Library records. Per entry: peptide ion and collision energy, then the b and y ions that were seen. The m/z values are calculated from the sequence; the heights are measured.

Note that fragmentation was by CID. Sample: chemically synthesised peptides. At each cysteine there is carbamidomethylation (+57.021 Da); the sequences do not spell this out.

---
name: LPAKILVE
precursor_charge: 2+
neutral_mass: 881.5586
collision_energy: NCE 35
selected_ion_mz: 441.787
data:
- {moz: 385.24, height: 100, ann: "y7++"}
- {moz: 672.43, height: 19, ann: "y6"}
- {moz: 735.51, height: 19, ann: "b7"}
- {moz: 368.26, height: 12, ann: "b7++"}
- {moz: 769.48, height: 10, ann: "y7"}
- {moz: 148.06, height: 7, ann: "y1"}
- {moz: 636.44, height: 6, ann: "b6"}
- {moz: 211.14, height: 5, ann: "b2"}
- {moz: 247.13, height: 4, ann: "y2"}
- {moz: 336.72, height: 2, ann: "y6++"}
- {moz: 410.28, height: 2, ann: "b4"}
- {moz: 601.39, height: 2, ann: "y5"}
- {moz: 523.36, height: 1, ann: "b5"}

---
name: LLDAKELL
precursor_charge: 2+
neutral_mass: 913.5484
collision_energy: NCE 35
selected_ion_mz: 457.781
data:
- {moz: 688.39, height: 100, ann: "y6"}
- {moz: 227.18, height: 31, ann: "b2"}
- {moz: 783.46, height: 18, ann: "b7"}
- {moz: 342.20, height: 7, ann: "b3"}
- {moz: 573.36, height: 7, ann: "y5"}
- {moz: 392.23, height: 4, ann: "b7++"}
- {moz: 413.24, height: 4, ann: "b4"}
- {moz: 801.47, height: 4, ann: "y7"}
- {moz: 502.32, height: 3, ann: "y4"}
- {moz: 670.38, height: 3, ann: "b6"}
- {moz: 401.24, height: 2, ann: "y7++"}
- {moz: 132.10, height: 1, ann: "y1"}
- {moz: 245.19, height: 1, ann: "y2"}
- {moz: 344.70, height: 1, ann: "y6++"}
- {moz: 374.23, height: 1, ann: "y3"}

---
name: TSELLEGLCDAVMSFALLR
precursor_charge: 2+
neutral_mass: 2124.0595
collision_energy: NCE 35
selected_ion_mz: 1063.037
data:
- {moz: 837.47, height: 100, ann: "y7"}
- {moz: 1282.63, height: 86, ann: "y11"}
- {moz: 706.42, height: 75, ann: "y6"}
- {moz: 1452.73, height: 68, ann: "y13"}
- {moz: 843.45, height: 39, ann: "b8"}
- {moz: 1122.60, height: 37, ann: "y10"}
- {moz: 1288.61, height: 37, ann: "b12"}
- {moz: 1581.78, height: 37, ann: "y14"}
- {moz: 936.53, height: 36, ann: "y8"}
- {moz: 1419.65, height: 29, ann: "b13"}
- {moz: 472.32, height: 28, ann: "y4"}
- {moz: 619.39, height: 26, ann: "y5"}
- {moz: 1007.57, height: 22, ann: "y9"}
- {moz: 401.29, height: 19, ann: "y3"}
- {moz: 1395.71, height: 18, ann: "y12"}
- {moz: 1506.68, height: 18, ann: "b14"}
- {moz: 904.48, height: 16, ann: "y16++"}
- {moz: 1189.54, height: 15, ann: "b11"}
- {moz: 544.30, height: 14, ann: "b5"}
- {moz: 1003.48, height: 12, ann: "b9"}
- {moz: 730.36, height: 11, ann: "b7"}
- {moz: 673.34, height: 9, ann: "b6"}
- {moz: 969.00, height: 8, ann: "y17++"}
- {moz: 1118.50, height: 8, ann: "b10"}
- {moz: 1950.96, height: 8, ann: "b18"}
- {moz: 1012.51, height: 7, ann: "y18++"}
- {moz: 1694.86, height: 7, ann: "y15"}
- {moz: 1724.79, height: 7, ann: "b16"}
- {moz: 847.93, height: 6, ann: "y15++"}
- {moz: 1653.75, height: 6, ann: "b15"}
- {moz: 431.21, height: 5, ann: "b4"}
- {moz: 1837.87, height: 5, ann: "b17"}
- {moz: 698.36, height: 4, ann: "y12++"}
- {moz: 726.87, height: 4, ann: "y13++"}
- {moz: 791.39, height: 4, ann: "y14++"}
- {moz: 504.29, height: 3, ann: "y9++"}
- {moz: 641.82, height: 3, ann: "y11++"}
- {moz: 318.13, height: 1, ann: "b3"}

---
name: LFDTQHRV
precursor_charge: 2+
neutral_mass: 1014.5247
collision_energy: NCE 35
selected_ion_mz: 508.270
data:
- {moz: 477.23, height: 100, ann: "b4"}
- {moz: 449.73, height: 21, ann: "b7++"}
- {moz: 755.38, height: 18, ann: "y6"}
- {moz: 451.73, height: 16, ann: "y7++"}
- {moz: 378.19, height: 11, ann: "y6++"}
- {moz: 411.25, height: 9, ann: "y3"}
- {moz: 640.35, height: 9, ann: "y5"}
- {moz: 371.68, height: 8, ann: "b6++"}
- {moz: 376.19, height: 6, ann: "b3"}
- {moz: 261.16, height: 4, ann: "b2"}
- {moz: 539.30, height: 4, ann: "y4"}
- {moz: 274.19, height: 3, ann: "y2"}
- {moz: 320.68, height: 3, ann: "y5++"}
- {moz: 898.45, height: 3, ann: "b7"}
- {moz: 742.35, height: 2, ann: "b6"}
- {moz: 605.29, height: 1, ann: "b5"}
- {moz: 902.45, height: 1, ann: "y7"}

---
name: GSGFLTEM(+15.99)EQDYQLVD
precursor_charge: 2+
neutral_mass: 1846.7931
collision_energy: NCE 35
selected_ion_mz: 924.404
data:
- {moz: 880.40, height: 100, ann: "y7"}
- {moz: 839.36, height: 54, ann: "b8"}
- {moz: 1374.55, height: 38, ann: "b12"}
- {moz: 1502.61, height: 38, ann: "b13"}
- {moz: 692.33, height: 31, ann: "b7"}
- {moz: 1211.49, height: 31, ann: "b11"}
- {moz: 1615.69, height: 31, ann: "b14"}
- {moz: 346.20, height: 15, ann: "y3"}
- {moz: 462.23, height: 15, ann: "b5"}
- {moz: 474.26, height: 15, ann: "y4"}
- {moz: 563.28, height: 15, ann: "b6"}
- {moz: 968.40, height: 15, ann: "b9"}
- {moz: 1096.46, height: 15, ann: "b10"}
- {moz: 1156.48, height: 15, ann: "y9"}
- {moz: 1386.57, height: 15, ann: "y11"}

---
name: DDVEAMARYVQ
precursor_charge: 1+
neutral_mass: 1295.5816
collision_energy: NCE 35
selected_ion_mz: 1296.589
data:
- {moz: 1066.54, height: 100, ann: "y9"}
- {moz: 1181.56, height: 50, ann: "y10"}
- {moz: 838.42, height: 23, ann: "y7"}
- {moz: 1150.52, height: 15, ann: "b10"}
- {moz: 888.39, height: 7, ann: "b8"}
- {moz: 1051.45, height: 5, ann: "b9"}
- {moz: 732.29, height: 2, ann: "b7"}
- {moz: 530.21, height: 1, ann: "b5"}
- {moz: 661.25, height: 1, ann: "b6"}
- {moz: 767.39, height: 1, ann: "y6"}
- {moz: 967.47, height: 1, ann: "y8"}

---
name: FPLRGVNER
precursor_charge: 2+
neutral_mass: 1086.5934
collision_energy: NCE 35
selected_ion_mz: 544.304
data:
- {moz: 913.49, height: 100, ann: "b8"}
- {moz: 574.29, height: 80, ann: "y5"}
- {moz: 514.31, height: 61, ann: "b4"}
- {moz: 175.12, height: 53, ann: "y1"}
- {moz: 365.70, height: 28, ann: "y6++"}
- {moz: 470.77, height: 28, ann: "y8++"}
- {moz: 784.45, height: 23, ann: "b7"}
- {moz: 517.27, height: 20, ann: "y4"}
- {moz: 670.40, height: 20, ann: "b6"}
- {moz: 422.24, height: 19, ann: "y7++"}
- {moz: 245.13, height: 11, ann: "b2"}
- {moz: 730.40, height: 11, ann: "y6"}
- {moz: 418.20, height: 10, ann: "y3"}
- {moz: 457.25, height: 9, ann: "b8++"}
- {moz: 304.16, height: 7, ann: "y2"}
- {moz: 358.21, height: 7, ann: "b3"}
- {moz: 571.34, height: 6, ann: "b5"}
- {moz: 287.65, height: 5, ann: "y5++"}
- {moz: 286.17, height: 4, ann: "b5++"}
- {moz: 392.73, height: 3, ann: "b7++"}
- {moz: 843.48, height: 3, ann: "y7"}
- {moz: 259.14, height: 2, ann: "y4++"}
- {moz: 940.53, height: 2, ann: "y8"}
- {moz: 257.66, height: 1, ann: "b4++"}

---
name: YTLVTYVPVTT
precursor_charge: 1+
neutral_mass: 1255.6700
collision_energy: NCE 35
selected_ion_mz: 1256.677
data:
- {moz: 1137.62, height: 100, ann: "b10"}
- {moz: 840.45, height: 44, ann: "b7"}
- {moz: 741.38, height: 14, ann: "b6"}
- {moz: 1036.57, height: 11, ann: "b9"}
- {moz: 516.30, height: 5, ann: "y5"}
- {moz: 417.23, height: 4, ann: "y4"}
- {moz: 780.41, height: 3, ann: "y7"}
- {moz: 937.50, height: 3, ann: "b8"}
- {moz: 477.27, height: 2, ann: "b4"}
- {moz: 679.37, height: 2, ann: "y6"}
- {moz: 879.48, height: 2, ann: "y8"}
- {moz: 992.57, height: 1, ann: "y9"}

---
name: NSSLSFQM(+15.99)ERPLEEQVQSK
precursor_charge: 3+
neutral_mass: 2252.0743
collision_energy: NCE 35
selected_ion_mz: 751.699
data:
- {moz: 926.45, height: 100, ann: "y15++"}
- {moz: 1026.51, height: 61, ann: "y17++"}
- {moz: 982.99, height: 50, ann: "y16++"}
- {moz: 882.93, height: 34, ann: "y14++"}
- {moz: 809.40, height: 18, ann: "y13++"}
- {moz: 1057.55, height: 9, ann: "y9"}
- {moz: 607.33, height: 8, ann: "y10++"}
- {moz: 598.77, height: 7, ann: "b10++"}
- {moz: 529.28, height: 5, ann: "y9++"}
- {moz: 671.85, height: 5, ann: "y11++"}
- {moz: 589.33, height: 4, ann: "y5"}
- {moz: 718.37, height: 3, ann: "y6"}
- {moz: 489.23, height: 2, ann: "b5"}
- {moz: 703.84, height: 2, ann: "b12++"}
- {moz: 745.37, height: 2, ann: "y12++"}
- {moz: 768.36, height: 2, ann: "b13++"}
- {moz: 847.42, height: 2, ann: "y7"}
- {moz: 896.91, height: 2, ann: "b15++"}
- {moz: 911.39, height: 2, ann: "b8"}
- {moz: 1010.48, height: 2, ann: "b17++"}
- {moz: 1040.44, height: 2, ann: "b9"}
- {moz: 1070.02, height: 2, ann: "y18++"}
- {moz: 402.20, height: 1, ann: "b4"}
- {moz: 461.27, height: 1, ann: "y4"}
- {moz: 636.30, height: 1, ann: "b6"}
- {moz: 832.88, height: 1, ann: "b14++"}
- {moz: 946.45, height: 1, ann: "b16++"}

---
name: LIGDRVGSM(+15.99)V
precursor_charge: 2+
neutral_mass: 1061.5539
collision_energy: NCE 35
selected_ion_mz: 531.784
data:
- {moz: 836.39, height: 100, ann: "y8"}
- {moz: 473.24, height: 32, ann: "b9++"}
- {moz: 475.24, height: 15, ann: "y9++"}
- {moz: 227.18, height: 13, ann: "b2"}
- {moz: 654.39, height: 10, ann: "b6"}
- {moz: 399.22, height: 8, ann: "b4"}
- {moz: 711.41, height: 7, ann: "b7"}
- {moz: 418.70, height: 6, ann: "y8++"}
- {moz: 327.70, height: 5, ann: "b6++"}
- {moz: 409.18, height: 5, ann: "y4"}
- {moz: 508.24, height: 5, ann: "y5"}
- {moz: 555.32, height: 5, ann: "b5"}
- {moz: 798.45, height: 5, ann: "b8"}
- {moz: 779.37, height: 4, ann: "y7"}
- {moz: 265.12, height: 3, ann: "y2"}
- {moz: 352.15, height: 3, ann: "y3"}
- {moz: 399.73, height: 3, ann: "b8++"}
- {moz: 664.34, height: 3, ann: "y6"}
- {moz: 949.48, height: 3, ann: "y9"}
- {moz: 284.20, height: 2, ann: "b3"}
- {moz: 945.48, height: 2, ann: "b9"}